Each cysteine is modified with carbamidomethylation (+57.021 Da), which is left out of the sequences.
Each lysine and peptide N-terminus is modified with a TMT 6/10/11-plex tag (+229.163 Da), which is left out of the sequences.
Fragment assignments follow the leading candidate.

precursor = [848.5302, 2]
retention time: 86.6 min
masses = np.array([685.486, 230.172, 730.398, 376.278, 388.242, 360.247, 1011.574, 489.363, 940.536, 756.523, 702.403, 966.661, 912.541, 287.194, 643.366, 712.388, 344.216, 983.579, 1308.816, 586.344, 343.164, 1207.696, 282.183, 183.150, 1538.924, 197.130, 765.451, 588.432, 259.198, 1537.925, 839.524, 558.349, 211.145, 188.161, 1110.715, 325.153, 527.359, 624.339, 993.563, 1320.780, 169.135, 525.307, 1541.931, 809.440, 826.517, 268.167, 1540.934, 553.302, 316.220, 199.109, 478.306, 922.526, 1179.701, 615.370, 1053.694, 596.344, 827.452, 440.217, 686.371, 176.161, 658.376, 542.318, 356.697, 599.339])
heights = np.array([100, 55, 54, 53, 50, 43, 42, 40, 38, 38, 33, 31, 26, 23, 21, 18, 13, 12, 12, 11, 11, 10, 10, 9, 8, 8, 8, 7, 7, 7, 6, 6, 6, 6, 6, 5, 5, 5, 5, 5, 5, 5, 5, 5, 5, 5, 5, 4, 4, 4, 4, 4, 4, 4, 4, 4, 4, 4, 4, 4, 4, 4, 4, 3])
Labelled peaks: 376.28 (y1 +K), 489.36 (y2 +I), 588.43 (y3 +V), 685.49 (y4 +P), 756.52 (y5 +A), 966.66 (y7 +PI), 1053.69 (y8 +S), 1110.72 (y9 +G), 1308.82 (y11 +PT), 287.19 (b1 +G), 388.24 (b2 +T), 586.34 (b4 +PT), 643.37 (b5 +G), 730.40 (b6 +S), 827.45 (b7 +P), 940.54 (b8 +I), 1011.57 (b9 +A), 1207.70 (b11 +PV), 1320.78 (b12 +I), 712.39 (b6-H2O), 809.44 (b7-H2O), 922.53 (b8-H2O), 993.56 (b9-H2O), 259.20 (a1), 360.25 (a2), 558.35 (a4), 615.37 (a5), 702.40 (a6), 912.54 (a8), 983.58 (a9), 1179.70 (a11), 839.52 (precursor-H2O^2), 169.14 (internal PV-CO), 183.15 (internal PI-CO), 197.13 (internal PV), 199.11 (internal TP), 211.15 (internal PI), 268.17 (internal APV), 282.18 (internal PIA), 343.16 (internal PTGS), 440.22 (internal PTGSP), 478.31 (internal PIAPV), 553.30 (internal PTGSPI), 230.17 (intact tag)
Call: GTPTGSPIAPVIK
Match confidence: near certain, 99%
Molecular formula: C72[13C]8H136N16[15N]2O21
Theoretical neutral mass: 1695.0337 Da
Precursor error: +7.2 ppm
Matched intensity: 89%
Bond coverage: 11 of 12
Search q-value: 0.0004
From protein: Altronate dehydratase (Dhaf_3275, B8G2E3)
Measured neutral mass: 1695.046 Da
Order not fixed by the main ion series: P3-T4

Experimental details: Sample: Desulfitobacterium hafniense DCB-2. Sample conditions: strain: DCB-2; material: cells; extract: OFF-Gel peptide fraction; fraction: 12. The protein sample was treated with trypsin for digestion. How were the spectra acquired? On Orbitrap Fusion Lumos, using HCD.